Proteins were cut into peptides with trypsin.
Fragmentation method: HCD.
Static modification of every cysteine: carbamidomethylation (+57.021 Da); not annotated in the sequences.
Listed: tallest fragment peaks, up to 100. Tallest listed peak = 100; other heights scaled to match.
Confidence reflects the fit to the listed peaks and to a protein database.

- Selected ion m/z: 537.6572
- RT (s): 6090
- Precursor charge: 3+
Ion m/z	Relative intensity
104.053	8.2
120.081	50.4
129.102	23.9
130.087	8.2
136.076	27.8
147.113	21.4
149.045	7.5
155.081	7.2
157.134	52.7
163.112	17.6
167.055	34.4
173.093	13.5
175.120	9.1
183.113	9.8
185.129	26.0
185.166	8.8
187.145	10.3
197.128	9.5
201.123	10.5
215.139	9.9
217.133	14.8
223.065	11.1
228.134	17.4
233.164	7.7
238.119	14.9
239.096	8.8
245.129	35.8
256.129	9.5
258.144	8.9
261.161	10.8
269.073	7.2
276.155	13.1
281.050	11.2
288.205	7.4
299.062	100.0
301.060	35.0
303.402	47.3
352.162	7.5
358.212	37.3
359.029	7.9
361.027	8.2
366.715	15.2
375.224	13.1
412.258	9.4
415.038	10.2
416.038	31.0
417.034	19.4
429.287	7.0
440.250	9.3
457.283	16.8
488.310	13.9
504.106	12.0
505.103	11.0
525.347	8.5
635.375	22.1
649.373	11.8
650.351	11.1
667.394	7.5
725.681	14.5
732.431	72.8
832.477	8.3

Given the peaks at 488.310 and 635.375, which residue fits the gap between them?
The gap comes to 147.065. The residue that fits is phenylalanine (F), residue mass 147.068.

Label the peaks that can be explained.
y1 at 147.113, y2 at 276.155, y3 at 375.224, y4 at 488.310, y5 at 635.375, y6 at 732.431, y6 2+ at 366.715, b2 at 185.129, b4 at 412.258, y1-H2O at 129.102, y1-NH3 at 130.087, y2-H2O at 258.144, b7-H2O at 649.373, b7-NH3 at 650.351, a2 at 157.134, int. PGT-H2O at 238.119, int. PGT at 256.129, int. PFL at 358.212, int. LVPF at 457.283, imm(F) at 120.081

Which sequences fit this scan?
1. AILNPGTLVPFLVEK | 0.99

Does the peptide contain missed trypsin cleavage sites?
No site was missed.

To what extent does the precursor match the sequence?
Theory gives m/z 537.6554; the error is then +3.4 ppm.